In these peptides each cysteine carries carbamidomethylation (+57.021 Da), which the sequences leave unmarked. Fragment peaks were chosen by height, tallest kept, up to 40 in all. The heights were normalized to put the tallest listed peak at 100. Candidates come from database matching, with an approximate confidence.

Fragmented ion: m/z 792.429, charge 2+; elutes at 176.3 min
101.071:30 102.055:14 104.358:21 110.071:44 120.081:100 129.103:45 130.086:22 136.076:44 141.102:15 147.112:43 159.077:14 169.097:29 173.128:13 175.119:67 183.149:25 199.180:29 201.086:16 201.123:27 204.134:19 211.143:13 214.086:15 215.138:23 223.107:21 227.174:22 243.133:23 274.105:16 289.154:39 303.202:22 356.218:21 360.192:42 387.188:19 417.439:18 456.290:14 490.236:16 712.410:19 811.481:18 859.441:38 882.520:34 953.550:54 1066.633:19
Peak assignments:
* 175.119 = y(1)
* 456.290 = y(4)
* 712.410 = y(6)
* 811.481 = y(7)
* 882.520 = y(8)
* 953.550 = y(9)
* 1066.633 = y(10)
* 201.123 = b(2)
* 387.188 = b(4)
* 173.128 = a(2)
* 274.105 = internal SAD
* 101.071 = imm(Q)
Interpretation: LSADMIAAVQQPAIR
Posterior probability: 99%
Competing matches: -
Formula: C68H118N20O21S
Matched intensity: 29%
Bond coverage: 9 of 14
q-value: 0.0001
Precursor neutral mass: 1582.843 Da

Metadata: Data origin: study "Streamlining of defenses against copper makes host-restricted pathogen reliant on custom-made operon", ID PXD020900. The sample was prepared from Bordetella bronchiseptica. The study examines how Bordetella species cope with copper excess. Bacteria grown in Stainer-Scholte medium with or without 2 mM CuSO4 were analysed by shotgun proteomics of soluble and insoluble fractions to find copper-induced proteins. Sample details: material: cells; medium: Stainer-Scholte medium. Digestion protease: trypsin. Instrument used: Q Exactive.